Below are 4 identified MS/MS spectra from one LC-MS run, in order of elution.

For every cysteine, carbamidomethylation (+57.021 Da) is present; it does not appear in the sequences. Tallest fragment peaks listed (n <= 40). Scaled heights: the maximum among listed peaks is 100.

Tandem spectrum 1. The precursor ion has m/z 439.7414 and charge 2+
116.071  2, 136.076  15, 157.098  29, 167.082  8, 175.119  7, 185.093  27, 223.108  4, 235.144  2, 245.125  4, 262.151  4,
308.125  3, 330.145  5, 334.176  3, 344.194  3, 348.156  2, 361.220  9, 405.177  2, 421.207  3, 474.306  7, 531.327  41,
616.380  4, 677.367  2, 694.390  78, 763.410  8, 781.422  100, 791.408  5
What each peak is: 175.119 [y(1) +R], 262.151 [y(2) +S], 361.220 [y(3) +V], 474.306 [y(4) +L], 531.327 [y(5) +G], 694.390 [y(6) +Y], 781.422 [y(7) +S], 185.093 [b(2) +PS], 348.156 [b(3) +Y], 405.177 [b(4) +G], 245.125 [y(2)-NH3], 344.194 [y(3)-NH3], 677.367 [y(6)-NH3], 763.410 [y(7)-H2O], 167.082 [b(2)-H2O], 330.145 [b(3)-H2O], 157.098 [a(2)], 308.125 [SYG internal], 334.176 [YGL internal], 421.207 [SYGL internal], 136.076 [imm Y]
Best hit: PSYGLVSR - 0.99
Formula: C39H63N11O12

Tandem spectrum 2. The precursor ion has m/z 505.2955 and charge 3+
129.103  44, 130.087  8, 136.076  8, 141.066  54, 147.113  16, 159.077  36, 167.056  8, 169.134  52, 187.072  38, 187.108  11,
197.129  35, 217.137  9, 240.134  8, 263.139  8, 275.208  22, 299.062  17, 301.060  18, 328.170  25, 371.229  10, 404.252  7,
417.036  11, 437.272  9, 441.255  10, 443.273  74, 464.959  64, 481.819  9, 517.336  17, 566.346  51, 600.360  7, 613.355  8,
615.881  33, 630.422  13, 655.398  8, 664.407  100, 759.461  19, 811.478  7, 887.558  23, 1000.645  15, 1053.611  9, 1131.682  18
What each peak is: 147.113 [y(1) +K], 275.208 [y(2) +K], 404.252 [y(3) +E], 517.336 [y(4) +L], 630.422 [y(5) +I], 759.461 [y(6) +E], 887.558 [y(7) +K], 1000.645 [y(8) +I], 1131.682 [y(9) +M], 566.346 [y(9)++], 615.881 [y(10)++ +V], 664.407 [y(11)++ +P], 443.273 [y(11)+++], 187.072 [b(2) +AD], 129.103 [y(1)-H2O], 130.087 [y(1)-NH3], 371.229 [y(6)-H2O++], 655.398 [y(11)-H2O++], 159.077 [a(2)], 169.134 [PV-CO internal], 197.129 [PV internal], 328.170 [PVM internal], 441.255 [PVMI internal]
Best hit: ADPVMIKEILEKK - 0.99
Formula: C68H120N16O20S

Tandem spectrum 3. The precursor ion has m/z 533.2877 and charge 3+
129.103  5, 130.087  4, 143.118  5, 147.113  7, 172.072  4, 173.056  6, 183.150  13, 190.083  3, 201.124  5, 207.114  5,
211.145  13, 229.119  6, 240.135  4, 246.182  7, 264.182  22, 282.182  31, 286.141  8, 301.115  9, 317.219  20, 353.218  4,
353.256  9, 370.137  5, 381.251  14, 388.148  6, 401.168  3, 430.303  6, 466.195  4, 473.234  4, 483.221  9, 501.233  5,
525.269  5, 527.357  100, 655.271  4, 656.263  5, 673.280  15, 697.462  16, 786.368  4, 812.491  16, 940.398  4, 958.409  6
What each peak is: 147.113 [y(1) +K], 246.182 [y(2) +V], 317.219 [y(3) +A], 430.303 [y(4) +I], 527.357 [y(5) +P], 264.182 [y(5)++], 697.462 [y(7) +GI], 812.491 [y(8) +D], 173.056 [b(2) +N[Deamidated]G], 301.115 [b(3) +Q], 388.148 [b(4) +S], 501.233 [b(5) +L], 673.280 [b(7) +GD], 786.368 [b(8) +L], 958.409 [b(10) +DG], 129.103 [y(1)-H2O], 130.087 [y(1)-NH3], 370.137 [b(4)-H2O], 483.221 [b(5)-H2O], 655.271 [b(7)-H2O], 940.398 [b(10)-H2O], 473.234 [a(5)], 183.150 [IP-CO internal], 201.124 [SL internal], 211.145 [IP internal], 229.119 [DL internal], 282.182 [PIA internal], 286.141 [LGD internal], 381.251 [GIPI internal], 401.168 [GDLD internal]
Best hit: N[Deamidated]GQSLGDLDGIPIAVK - 0.98
Formula: C69H116N18O25

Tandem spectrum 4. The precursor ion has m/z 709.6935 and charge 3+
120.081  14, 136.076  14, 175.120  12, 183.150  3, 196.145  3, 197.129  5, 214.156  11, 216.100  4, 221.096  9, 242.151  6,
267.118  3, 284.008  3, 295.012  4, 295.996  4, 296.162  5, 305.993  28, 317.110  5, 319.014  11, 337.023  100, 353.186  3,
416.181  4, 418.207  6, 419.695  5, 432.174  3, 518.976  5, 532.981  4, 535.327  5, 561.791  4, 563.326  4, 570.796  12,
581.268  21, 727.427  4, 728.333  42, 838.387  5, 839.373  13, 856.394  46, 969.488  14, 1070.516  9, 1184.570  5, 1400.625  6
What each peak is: 175.120 [y(1) +R], 418.207 [y(3) +NE], 581.268 [y(4) +Y], 728.333 [y(5) +F], 856.394 [y(6) +Q], 969.488 [y(7) +L], 1070.516 [y(8) +T], 1184.570 [y(9) +N], 1400.625 [y(11) +SE], 242.151 [b(2) +QL], 727.427 [b(7)], 838.387 [y(6)-H2O], 839.373 [y(6)-NH3], 419.695 [y(6)-H2O++], 296.162 [b(3)-NH3], 353.186 [b(4)-NH3], 563.326 [b(6)-NH3], 214.156 [a(2)], 216.100 [NT internal], 432.174 [SENT internal], 120.081 [imm F], 136.076 [imm Y]
Best hit: QLAGPLFSENTLQFYNER - 0.99
Formula: C96H143N25O30

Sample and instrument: Organism of origin: Homo sapiens. The proteins were cleaved with trypsin. Fragmentation was done with HCD.